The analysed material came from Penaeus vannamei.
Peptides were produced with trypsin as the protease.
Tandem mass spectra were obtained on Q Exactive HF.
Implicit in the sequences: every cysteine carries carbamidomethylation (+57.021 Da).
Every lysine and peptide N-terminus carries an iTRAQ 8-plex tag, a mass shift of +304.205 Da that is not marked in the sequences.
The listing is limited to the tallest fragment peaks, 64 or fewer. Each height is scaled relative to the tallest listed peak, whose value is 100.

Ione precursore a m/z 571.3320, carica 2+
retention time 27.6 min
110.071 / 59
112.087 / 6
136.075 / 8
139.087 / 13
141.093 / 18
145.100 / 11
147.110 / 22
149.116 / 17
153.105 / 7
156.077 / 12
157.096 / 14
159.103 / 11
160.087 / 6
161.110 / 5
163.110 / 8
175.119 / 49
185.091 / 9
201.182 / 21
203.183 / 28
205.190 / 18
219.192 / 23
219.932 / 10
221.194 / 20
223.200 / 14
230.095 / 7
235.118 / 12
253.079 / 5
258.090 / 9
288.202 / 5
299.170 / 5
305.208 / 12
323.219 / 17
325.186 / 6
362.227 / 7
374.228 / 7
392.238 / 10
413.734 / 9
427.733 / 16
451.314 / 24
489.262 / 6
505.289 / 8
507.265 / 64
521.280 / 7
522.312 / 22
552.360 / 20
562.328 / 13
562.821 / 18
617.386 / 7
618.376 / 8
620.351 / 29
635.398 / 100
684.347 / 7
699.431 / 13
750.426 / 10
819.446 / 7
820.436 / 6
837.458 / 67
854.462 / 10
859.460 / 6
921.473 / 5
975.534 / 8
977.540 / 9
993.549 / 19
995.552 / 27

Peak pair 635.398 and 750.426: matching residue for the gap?
Between the peaks lies a gap of 115.028, matching aspartate (D), for which the residue mass is 115.027.

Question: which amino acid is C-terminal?
Arginine, R.

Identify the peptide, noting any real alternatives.
SDLPHLR
Reliability: strong, 95%

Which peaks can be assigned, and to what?
* 175.119 = y1
* 288.202 = y2
* 522.312 = y4
* 635.398 = y5
* 750.426 = y6
* 392.238 = b1
* 507.265 = b2
* 620.351 = b3
* 854.462 = b5
* 427.733 = b5^2+
* 505.289 = y4-NH3
* 618.376 = y5-NH3
* 489.262 = b2-H2O
* 562.328 = parent-H2O^2+
* 562.821 = parent-NH3^2+
* 235.118 = internal PH
* 110.071 = immonium H
* 112.087 = immonium R-NH3

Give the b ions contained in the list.
b1, b2, b3 and b5.

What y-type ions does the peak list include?
y1, y2, y4, y5 and y6.